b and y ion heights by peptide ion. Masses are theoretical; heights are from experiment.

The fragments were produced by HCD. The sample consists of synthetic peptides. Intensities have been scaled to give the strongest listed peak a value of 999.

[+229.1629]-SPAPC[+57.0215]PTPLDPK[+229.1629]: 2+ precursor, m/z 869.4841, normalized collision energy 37
317.202[150] = b1
376.276[60] = y1
414.255[10] = b2
473.328[999] = y2
485.292[170] = b3
588.355[30] = y3
627.342[20] = y9 2+
742.376[60] = b5
798.492[80] = y5
940.476[40] = b7
996.593[40] = y7
1253.676[20] = y9
1265.640[90] = b10

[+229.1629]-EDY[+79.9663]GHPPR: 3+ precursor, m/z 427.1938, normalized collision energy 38
175.119[899] = y1
185.116[130] = y3 2+
253.645[40] = y4 2+
272.172[390] = y2
359.213[120] = b1
369.224[999] = y3
456.179[110] = b5 2+
474.240[470] = b2
563.305[40] = y5
717.269[190] = b3
774.291[320] = b4
921.361[40] = y7

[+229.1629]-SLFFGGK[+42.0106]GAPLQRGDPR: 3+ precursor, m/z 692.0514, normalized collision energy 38
175.119[170] = y1
272.172[999] = y2
317.202[60] = b1
430.286[50] = b2
533.300[10] = b8 2+
577.355[50] = b3
724.423[20] = b4
781.445[10] = b5
901.991[270] = b15 2+
1008.572[10] = b7
1065.593[10] = b8
1136.630[20] = b9

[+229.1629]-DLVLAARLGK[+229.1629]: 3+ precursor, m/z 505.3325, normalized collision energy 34
273.694[80] = y3 2+
345.197[340] = b1
351.745[40] = y4 2+
376.276[180] = y1
387.263[60] = y5 2+
422.782[100] = y6 2+
433.297[999] = y2
458.281[220] = b2
479.324[210] = y7 2+
484.808[769] = b7 2+
528.858[260] = y8 2+
541.350[50] = b8 2+
546.381[889] = y3
557.350[589] = b3
569.861[60] = b9 2+
585.400[669] = y9 2+
670.434[569] = b4
741.471[290] = b5
812.508[80] = b6

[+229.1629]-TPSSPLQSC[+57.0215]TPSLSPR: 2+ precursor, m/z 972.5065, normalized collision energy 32
175.119[50] = y1
272.172[100] = y2
331.218[999] = b1
359.204[90] = y3
472.288[30] = y4
515.303[100] = b3
559.320[10] = y5
602.335[240] = b4
656.373[190] = y6
671.843[70] = y12 2+
715.359[30] = y13 2+
757.420[70] = y7
807.401[180] = y15 2+
812.472[70] = b6
917.451[70] = y8
940.530[120] = b7
1004.483[200] = y9
1027.562[40] = b8
1132.542[110] = y10
1187.593[40] = b9
1245.626[40] = y11
1288.641[100] = b10
1342.678[320] = y12
1429.710[70] = y13
1472.725[20] = b12
1516.742[50] = y14
1585.809[30] = b13
1613.795[659] = y15
1672.841[20] = b14

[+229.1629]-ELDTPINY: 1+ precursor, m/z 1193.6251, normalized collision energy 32
296.124[50] = y2
359.213[200] = b1
472.297[120] = b2
506.261[60] = y4
587.324[999] = b3
607.309[20] = y5
688.371[509] = b4
785.424[90] = b5
898.508[190] = b6
1012.551[130] = b7

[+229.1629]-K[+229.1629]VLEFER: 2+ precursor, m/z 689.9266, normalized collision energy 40
175.119[999] = y1
304.162[90] = y2
451.230[410] = y3
464.815[370] = b4 2+
538.349[80] = b5 2+
580.273[80] = y4
587.428[450] = b1
602.871[60] = b6 2+
686.497[180] = b2
693.357[100] = y5
792.425[110] = y6
799.581[130] = b3
928.623[220] = b4
1075.692[40] = b5

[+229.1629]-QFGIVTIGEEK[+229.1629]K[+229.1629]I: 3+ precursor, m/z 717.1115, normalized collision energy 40
120.081[30] = immonium F
358.229[999] = b1
423.812[250] = y3 2+
488.334[180] = y4 2+
489.360[250] = y2
505.297[300] = b2
552.855[70] = y5 2+
562.319[619] = b3
581.366[290] = y6 2+
637.908[140] = y7 2+
675.403[679] = b4
688.432[210] = y8 2+
737.966[220] = y9 2+
774.471[390] = b5
794.508[50] = y10 2+
823.019[180] = y11 2+
830.987[90] = b11 2+
846.618[150] = y3
875.519[290] = b6
896.553[200] = y12 2+
975.660[70] = y4
988.603[170] = b7
1045.624[30] = b8
1104.703[60] = y5
1161.724[360] = y6
1174.667[40] = b9
1274.808[80] = y7
1303.710[30] = b10
1375.856[150] = y8

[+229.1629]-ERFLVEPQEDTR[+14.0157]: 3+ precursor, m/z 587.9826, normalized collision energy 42
189.135[400] = y1
258.161[100] = b2 2+
290.182[999] = y2
331.695[40] = b3 2+
359.213[30] = b1
380.185[50] = y6 2+
388.237[120] = b4 2+
405.209[40] = y3
437.771[80] = b5 2+
502.292[220] = b6 2+
534.252[40] = y4
550.819[50] = b7 2+
614.848[80] = b8 2+
662.310[60] = y5
679.369[40] = b9 2+
736.883[100] = b10 2+
759.363[190] = y6
775.466[30] = b4
874.535[40] = b5
888.406[30] = y7
1003.577[70] = b6

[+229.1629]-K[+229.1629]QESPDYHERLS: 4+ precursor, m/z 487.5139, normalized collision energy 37
106.050[20] = y1
110.071[220] = immonium H
294.218[30] = b1 2+
321.172[360] = y5 2+
358.247[60] = b2 2+
375.235[70] = y3
402.704[210] = y6 2+
422.768[190] = b3 2+
466.284[230] = b4 2+
504.278[350] = y4
508.743[20] = y8 2+
572.324[999] = b6 2+
576.974[10] = b10 3+
587.428[10] = b1
641.337[160] = y5
653.856[70] = b7 2+
804.400[40] = y6
919.427[20] = y7
1016.480[20] = y8

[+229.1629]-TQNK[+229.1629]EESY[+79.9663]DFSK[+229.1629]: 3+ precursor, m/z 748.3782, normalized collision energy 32
331.218[140] = b1
376.276[290] = y1
459.276[90] = b2
463.308[260] = y2
465.792[200] = b4 2+
530.314[490] = b5 2+
573.319[50] = b3
594.835[609] = b6 2+
610.376[709] = y3
638.351[230] = b7 2+
725.403[150] = y4
759.866[150] = b8 2+
817.379[999] = b9 2+
835.908[110] = y9 2+
890.913[90] = b10 2+
892.929[150] = y10 2+
934.429[70] = b11 2+
968.433[70] = y5
1055.465[230] = y6

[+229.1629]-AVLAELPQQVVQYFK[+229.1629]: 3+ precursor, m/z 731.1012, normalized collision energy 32
301.207[10] = b1
376.276[210] = y1
400.276[30] = b2
513.360[50] = b3
523.344[300] = y2
584.397[70] = b4
683.390[40] = y9 2+
686.407[360] = y3
713.440[430] = b5
814.466[330] = y4
826.524[999] = b6
913.534[330] = y5
1012.603[90] = y6
1051.635[80] = b8
1140.661[40] = y7
1179.693[50] = b9
1268.720[10] = y8
1278.762[40] = b10
1365.773[20] = y9
1377.830[20] = b11

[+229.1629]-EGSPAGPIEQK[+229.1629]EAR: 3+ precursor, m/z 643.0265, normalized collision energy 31
246.156[666] = y2
430.761[333] = y5 2+
728.378[333] = b6
784.933[333] = y13 2+
841.462[999] = b12 2+
876.980[333] = b13 2+

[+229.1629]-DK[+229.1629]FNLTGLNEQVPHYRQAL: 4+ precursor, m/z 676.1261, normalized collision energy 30
132.102[30] = y1
203.139[10] = y2
345.197[60] = b1
351.731[20] = b2 2+
394.214[220] = y6 2+
425.265[30] = b3 2+
442.741[999] = y7 2+
482.287[150] = b4 2+
487.299[60] = y4
492.275[50] = y8 2+
538.829[180] = b5 2+
556.304[30] = y9 2+
589.353[280] = b6 2+
617.863[579] = b7 2+
650.362[190] = y5
674.405[629] = b8 2+
677.847[10] = y11 2+
684.714[30] = b14 3+
731.427[480] = b9 2+
787.421[120] = y6
791.102[10] = b16 3+
795.948[450] = b10 2+
833.788[10] = b17 3+
859.978[519] = b11 2+
884.474[859] = y7
909.512[150] = b12 2+
983.542[50] = y8
1111.601[20] = y9